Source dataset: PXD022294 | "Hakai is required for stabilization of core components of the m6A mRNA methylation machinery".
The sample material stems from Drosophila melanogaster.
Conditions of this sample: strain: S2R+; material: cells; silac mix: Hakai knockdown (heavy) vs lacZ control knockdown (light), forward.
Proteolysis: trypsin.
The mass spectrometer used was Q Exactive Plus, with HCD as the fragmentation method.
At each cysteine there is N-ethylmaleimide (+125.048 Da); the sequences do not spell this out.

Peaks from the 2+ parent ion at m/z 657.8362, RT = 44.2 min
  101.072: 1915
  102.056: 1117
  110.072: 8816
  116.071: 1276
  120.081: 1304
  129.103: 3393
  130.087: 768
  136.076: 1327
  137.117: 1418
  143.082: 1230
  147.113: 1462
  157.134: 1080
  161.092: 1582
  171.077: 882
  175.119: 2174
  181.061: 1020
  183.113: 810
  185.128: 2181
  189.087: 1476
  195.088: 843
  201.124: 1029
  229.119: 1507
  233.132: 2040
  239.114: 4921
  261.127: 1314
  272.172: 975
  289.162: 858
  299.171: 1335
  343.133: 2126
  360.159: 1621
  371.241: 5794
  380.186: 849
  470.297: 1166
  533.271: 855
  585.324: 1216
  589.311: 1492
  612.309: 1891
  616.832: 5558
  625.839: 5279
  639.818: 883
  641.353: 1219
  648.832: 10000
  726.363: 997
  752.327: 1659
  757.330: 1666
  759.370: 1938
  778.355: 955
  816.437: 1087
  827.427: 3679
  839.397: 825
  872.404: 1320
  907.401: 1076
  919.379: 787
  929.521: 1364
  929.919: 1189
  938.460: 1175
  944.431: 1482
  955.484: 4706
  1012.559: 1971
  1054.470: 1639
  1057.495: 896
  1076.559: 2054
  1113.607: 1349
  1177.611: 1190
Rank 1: HTM[Oxidation]LQVW[Dioxidation]PVR (90%)
Calculated mass: 1313.6550 Da; Cleavages seen: 7 of 9; Precursor neutral mass: 1313.658 Da
What each peak is: 101.072 is Q immonium | 110.072 is H immonium | 175.119 is y1 | 239.114 is b2 | 371.241 is y3 | 589.311 is y4 | 625.839 is parent-CH4SO 2+ | 648.832 is parent-H2O 2+ | 726.363 is b6 | 816.437 is y6 | 929.521 is y7 | 944.431 is b7 | 1012.559 is y8-CH4SO | 1076.559 is y8 | 1113.607 is y9-CH4SO | 1177.611 is y9